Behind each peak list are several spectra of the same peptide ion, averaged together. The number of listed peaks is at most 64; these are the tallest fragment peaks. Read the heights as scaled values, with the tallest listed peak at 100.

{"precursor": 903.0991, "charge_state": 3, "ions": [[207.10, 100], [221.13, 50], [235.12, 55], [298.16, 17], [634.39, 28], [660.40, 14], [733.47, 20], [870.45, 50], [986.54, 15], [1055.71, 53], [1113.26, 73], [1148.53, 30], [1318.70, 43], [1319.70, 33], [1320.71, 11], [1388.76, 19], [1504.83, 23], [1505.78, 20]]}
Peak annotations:
634.39 y5
733.47 y6
870.45 y7
1148.53 y9
1504.83 y12
1055.71 y17(2+)
1113.26 y18(2+)
235.12 b2
207.10 a2
1318.70 y11 or y21(2+)
1505.78 y12 iso1
Candidate peptides:
1. AYTFDTVEEFWGLYDHVFRPSK - 90%
PTMs: none
Monoisotopic mass: 2706.2755 Da
Matched intensity: 76%
Cleavages seen: 8 of 21

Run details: The sample was taken from Zea mays. Fragmentation: HCD. Fragment tolerance: 0.5 m/z.